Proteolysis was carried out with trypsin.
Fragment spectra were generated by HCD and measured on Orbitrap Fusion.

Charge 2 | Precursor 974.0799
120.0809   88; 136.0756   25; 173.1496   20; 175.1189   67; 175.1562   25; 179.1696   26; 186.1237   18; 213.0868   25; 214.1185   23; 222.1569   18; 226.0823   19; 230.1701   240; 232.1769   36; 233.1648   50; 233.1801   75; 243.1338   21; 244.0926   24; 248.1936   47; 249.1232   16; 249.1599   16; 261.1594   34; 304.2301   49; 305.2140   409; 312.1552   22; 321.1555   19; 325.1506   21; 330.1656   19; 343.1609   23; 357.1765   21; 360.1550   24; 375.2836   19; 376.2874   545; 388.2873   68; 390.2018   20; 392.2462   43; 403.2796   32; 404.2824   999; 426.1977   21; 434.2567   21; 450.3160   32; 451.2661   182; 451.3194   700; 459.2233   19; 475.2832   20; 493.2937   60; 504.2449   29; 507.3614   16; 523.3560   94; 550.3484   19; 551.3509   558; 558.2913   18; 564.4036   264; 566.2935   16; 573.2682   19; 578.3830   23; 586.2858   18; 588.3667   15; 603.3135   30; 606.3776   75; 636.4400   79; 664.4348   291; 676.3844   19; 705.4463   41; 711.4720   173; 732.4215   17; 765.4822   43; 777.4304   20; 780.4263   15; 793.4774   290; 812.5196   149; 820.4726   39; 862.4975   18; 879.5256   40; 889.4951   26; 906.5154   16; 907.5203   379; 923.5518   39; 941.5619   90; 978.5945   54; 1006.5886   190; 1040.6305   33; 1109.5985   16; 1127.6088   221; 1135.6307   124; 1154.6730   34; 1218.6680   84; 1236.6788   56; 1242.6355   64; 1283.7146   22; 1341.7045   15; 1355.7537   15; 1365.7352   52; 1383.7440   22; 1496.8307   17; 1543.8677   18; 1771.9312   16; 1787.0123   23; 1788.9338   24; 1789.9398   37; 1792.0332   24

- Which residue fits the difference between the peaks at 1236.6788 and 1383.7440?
  They sit 147.0652 apart, and that matches phenylalanine (F) (residue mass 147.0684).

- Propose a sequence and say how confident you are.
  [TMTpro]-VFLENVETFIK[TMTpro] (prob. 0.99)

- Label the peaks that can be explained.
  b1 404.28; y1 451.32; b2 551.35; a1 376.29; whole tag 305.21; b5 907.52; b3 664.43; b4 793.48; y2 564.40; b6 1006.59; y3 711.47; y4 812.52; b7 1135.63; a2 523.36; y5 941.56; F immonium 120.08; b8-H2O 1218.67; a3 636.44; b8 1236.68; a6 978.59; b9-H2O 1365.74; int FL-CO 233.16; a4 765.48; a5 879.53; y5-H2O 923.55; y7 1154.67; int FL 261.16; y6 1040.63; int FLEN 504.24; int EN 244.09; int NV 214.12; int ENV 343.16; y8 1283.71; int VET-H2O 312.16; b9 1383.74; int LE 243.13; int ENV-H2O 325.15; int LEN 357.18; int FLE 390.20; int EN-H2O 226.08; int VET 330.17; y10 1543.87; int NV-CO 186.12; b10 1496.83; int TF 249.12; a9 1355.75